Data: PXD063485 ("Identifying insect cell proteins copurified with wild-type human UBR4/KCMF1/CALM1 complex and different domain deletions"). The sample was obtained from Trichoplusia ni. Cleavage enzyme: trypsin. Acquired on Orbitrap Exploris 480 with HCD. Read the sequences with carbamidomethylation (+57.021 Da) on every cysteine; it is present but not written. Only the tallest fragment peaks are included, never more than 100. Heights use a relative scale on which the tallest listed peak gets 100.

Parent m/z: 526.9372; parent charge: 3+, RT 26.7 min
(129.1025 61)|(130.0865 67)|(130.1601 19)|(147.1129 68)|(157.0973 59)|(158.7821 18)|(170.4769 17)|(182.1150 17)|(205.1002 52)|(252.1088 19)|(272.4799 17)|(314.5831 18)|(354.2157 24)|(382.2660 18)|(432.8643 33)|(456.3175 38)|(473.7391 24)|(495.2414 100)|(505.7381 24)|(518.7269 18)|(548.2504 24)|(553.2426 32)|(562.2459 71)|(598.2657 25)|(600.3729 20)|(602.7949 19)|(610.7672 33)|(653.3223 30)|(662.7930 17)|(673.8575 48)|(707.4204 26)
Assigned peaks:
m/z 147.1129: y1
m/z 456.3175: y4
m/z 707.4204: y6
m/z 354.2157: y6 2+
m/z 673.8575: y11 2+
m/z 598.2657: b5
m/z 562.2459: b9 2+
m/z 610.7672: b10 2+
m/z 129.1025: y1-H2O
m/z 130.0865: y1-NH3
m/z 553.2426: b9-H2O 2+
m/z 205.1002: a2
m/z 252.1088: int HN
Likeliest peptide: TMDHLHHHNPLVK, 0.99
Mods: none
Calculated mass: 1577.7885 Da
Precursor error: +0.8 ppm
Matched intensity: 53%
Cleavages seen: 6 of 12
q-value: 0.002
Neutral mass: 1577.790 Da
Order not shown by the fragments: T1-M2, D3-L5, H8-N9, L11-V12